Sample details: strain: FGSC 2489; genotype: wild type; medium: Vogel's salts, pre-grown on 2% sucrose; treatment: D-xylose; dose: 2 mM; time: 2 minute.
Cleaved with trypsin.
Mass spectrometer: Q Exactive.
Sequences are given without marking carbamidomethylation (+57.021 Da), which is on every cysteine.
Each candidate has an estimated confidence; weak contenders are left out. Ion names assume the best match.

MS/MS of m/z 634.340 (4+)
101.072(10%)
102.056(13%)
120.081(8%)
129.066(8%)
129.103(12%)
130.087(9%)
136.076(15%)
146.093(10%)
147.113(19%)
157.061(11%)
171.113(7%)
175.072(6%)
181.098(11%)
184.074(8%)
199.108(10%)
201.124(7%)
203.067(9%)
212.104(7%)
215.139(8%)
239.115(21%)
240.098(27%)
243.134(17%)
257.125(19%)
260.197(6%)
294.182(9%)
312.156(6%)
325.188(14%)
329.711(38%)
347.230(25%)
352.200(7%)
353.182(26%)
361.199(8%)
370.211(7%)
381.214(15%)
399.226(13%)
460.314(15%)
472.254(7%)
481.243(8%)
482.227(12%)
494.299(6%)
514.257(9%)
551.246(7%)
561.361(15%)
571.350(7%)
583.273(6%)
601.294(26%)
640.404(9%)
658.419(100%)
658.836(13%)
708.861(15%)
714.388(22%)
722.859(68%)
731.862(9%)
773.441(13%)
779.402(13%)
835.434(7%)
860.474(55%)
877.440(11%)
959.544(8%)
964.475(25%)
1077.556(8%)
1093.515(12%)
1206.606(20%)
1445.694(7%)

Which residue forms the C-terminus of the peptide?
Lysine, written K.

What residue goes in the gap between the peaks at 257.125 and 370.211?
The spacing of 113.086 matches leucine or isoleucine (L/I), whose residue mass is 113.084.

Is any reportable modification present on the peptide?
No modification to report.

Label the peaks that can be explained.
147.11 (y1), 260.20 (y2), 347.23 (y3), 460.31 (y4), 561.36 (y5), 658.42 (y6), 329.71 (y6++), 773.44 (y7), 860.47 (y8), 959.54 (y9), 257.13 (b2), 370.21 (b3), 731.86 (b12++), 129.10 (y1-H2O), 130.09 (y1-NH3), 640.40 (y6-H2O), 239.12 (b2-H2O), 240.10 (b2-NH3), 352.20 (b3-H2O), 353.18 (b3-NH3), 481.24 (b4-H2O), 482.23 (b4-NH3), 1445.69 (b12-NH3), 722.86 (b12-H2O++), 779.40 (b13-H2O++), 101.07 (a1), 171.11 (int. PT-CO), 175.07 (int. SD-CO), 181.10 (int. PT-H2O), 199.11 (int. PT), 201.12 (int. IS), 203.07 (int. SD), 215.14 (int. TL), 243.13 (int. LE), 399.23 (int. PTLS), 472.25 (int. SRVE), 102.06 (E immonium), 136.08 (Y immonium)

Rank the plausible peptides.
1. QQLESYISRVEEIVSDPTLSLK (99%)